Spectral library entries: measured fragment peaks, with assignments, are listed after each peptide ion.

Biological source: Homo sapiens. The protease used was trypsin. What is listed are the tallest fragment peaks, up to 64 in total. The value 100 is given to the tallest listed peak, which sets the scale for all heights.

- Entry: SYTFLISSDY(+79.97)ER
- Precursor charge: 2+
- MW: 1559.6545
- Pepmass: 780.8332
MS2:
1290.571 : 26
1209.500 : 5 [y9]
1142.512 : 5
1077.477 : 10
1075.466 : 12
1062.453 : 20 [y8]
1057.451 : 5
1005.449 : 6
949.509 : 6
949.369 : 69 [y7]
930.364 : 5
843.355 : 5
836.311 : 7
836.283 : 100 [y6]
818.268 : 9 [y6-H2O]
800.342 : 5
771.839 : 5 [precursor-H2O(2+)]
771.351 : 6
762.828 : 6
749.250 : 40 [y5]
732.373 : 6
726.393 : 10
689.413 : 4
662.211 : 7 [y4]
656.284 : 5
641.190 : 6
637.787 : 5
612.299 : 19 [b5]
607.156 : 5
602.281 : 7
596.295 : 8
594.292 : 18 [b5-H2O]
593.787 : 5
567.283 : 13
557.284 : 4
550.228 : 6
547.188 : 12 [y3]
544.308 : 5
533.289 : 4
499.217 : 8 [b4]
486.242 : 4
485.245 : 9
481.230 : 5
481.210 : 45 [b4-H2O]
476.309 : 5
475.682 : 6
475.286 : 4
455.197 : 4
447.229 : 5
440.235 : 5
437.182 : 4
430.292 : 5
426.143 : 6
420.211 : 9
374.205 : 4
358.176 : 5
352.154 : 18 [b3]
335.144 : 6
306.147 : 5
301.228 : 6
276.161 : 6
266.152 : 5
262.164 : 7
251.115 : 4
$$$$
Posterior probability: 99%